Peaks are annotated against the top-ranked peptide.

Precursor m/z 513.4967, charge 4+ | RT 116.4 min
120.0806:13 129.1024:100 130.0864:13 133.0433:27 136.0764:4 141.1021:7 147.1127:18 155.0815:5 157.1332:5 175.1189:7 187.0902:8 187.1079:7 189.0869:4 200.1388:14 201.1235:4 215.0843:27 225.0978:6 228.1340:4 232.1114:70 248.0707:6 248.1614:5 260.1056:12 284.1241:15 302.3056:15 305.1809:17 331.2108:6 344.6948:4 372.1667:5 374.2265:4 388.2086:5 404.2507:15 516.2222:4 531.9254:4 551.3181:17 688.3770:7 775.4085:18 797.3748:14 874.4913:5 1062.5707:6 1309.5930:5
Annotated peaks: 147.1127 (y1+ +K) | 248.1614 (y2+ +T) | 305.1809 (y3+ +G) | 404.2507 (y4+ +V) | 551.3181 (y5+ +F) | 688.3770 (y6+ +H) | 344.6948 (y6++) | 775.4085 (y7+ +S) | 388.2086 (y7++) | 1062.5707 (y10+ +STV) | 260.1056 (b2+ +C(+57.02)V) | 129.1024 (y1-H2O+) | 130.0864 (y1-NH3+) | 133.0433 (a1+) | 232.1114 (a2+) | 155.0815 (int(PG)) | 187.1079 (int(VS)) | 189.0869 (int(ST)) | 200.1388 (int(AK)) | 201.1235 (int(TV)) | 225.0978 (int(SH)) | 248.0707 (int(SC(+57.02))) | 284.1241 (int(PGE)) | 372.1667 (int(SHF)) | 120.0806 (imm(F))
Candidate: C(+57.02)VAKPGESC(+57.02)STVSHFVGTK
P(correct): 0.99
Modifications: carbamidomethylation on C1 and carbamidomethylation on C9; Monoisotopic mass: 2049.9612 Da; Precursor mass error: -1.7 ppm; Bonds covered: 9 of 18; From protein: Prostate and testis expressed protein 4 (Pate4, Q09098); Position in protein: 44-62; Species: Mus musculus; Measured neutral mass: 2049.958 Da; Residues whose order the peaks leave open: C1-V2, A3-C9, S10-V12

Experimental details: Sample from Mus musculus. Sample conditions: material: prostate; treatment: untreated; time: 8 weeks. The digestion used trypsin. Which instrument and fragmentation? Q Exactive and HCD.